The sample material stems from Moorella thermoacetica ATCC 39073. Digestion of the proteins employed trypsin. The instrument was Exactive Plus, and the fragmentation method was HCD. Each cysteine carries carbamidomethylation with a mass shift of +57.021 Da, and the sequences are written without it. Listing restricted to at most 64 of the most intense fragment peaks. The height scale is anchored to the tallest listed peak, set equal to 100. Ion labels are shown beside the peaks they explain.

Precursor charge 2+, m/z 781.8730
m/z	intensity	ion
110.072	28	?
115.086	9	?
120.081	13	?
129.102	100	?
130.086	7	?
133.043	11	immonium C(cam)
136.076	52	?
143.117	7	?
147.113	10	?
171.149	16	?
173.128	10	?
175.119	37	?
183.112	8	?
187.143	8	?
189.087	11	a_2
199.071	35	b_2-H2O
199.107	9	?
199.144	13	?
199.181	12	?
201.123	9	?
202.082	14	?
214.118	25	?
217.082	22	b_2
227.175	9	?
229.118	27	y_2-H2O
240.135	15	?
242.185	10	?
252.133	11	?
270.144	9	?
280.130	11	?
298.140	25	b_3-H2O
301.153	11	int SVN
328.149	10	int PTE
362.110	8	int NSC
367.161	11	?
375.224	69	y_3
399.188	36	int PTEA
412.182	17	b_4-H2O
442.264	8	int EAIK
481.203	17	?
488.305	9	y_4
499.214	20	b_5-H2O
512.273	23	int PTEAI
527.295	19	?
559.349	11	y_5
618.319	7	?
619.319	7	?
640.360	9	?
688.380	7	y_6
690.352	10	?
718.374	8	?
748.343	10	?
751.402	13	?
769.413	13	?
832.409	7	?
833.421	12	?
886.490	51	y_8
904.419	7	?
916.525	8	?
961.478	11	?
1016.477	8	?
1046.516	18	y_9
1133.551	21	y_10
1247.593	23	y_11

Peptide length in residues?
Length: 14 residues.

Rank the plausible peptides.
* ESVNSCPTEAIKEV, probability 0.99

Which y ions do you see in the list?
y3, y4, y5, y6, y8, y9, y10 and y11.

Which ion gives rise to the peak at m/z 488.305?
m/z 488.305, ion y_4, the last 4 residues (IKEV), charge 1+.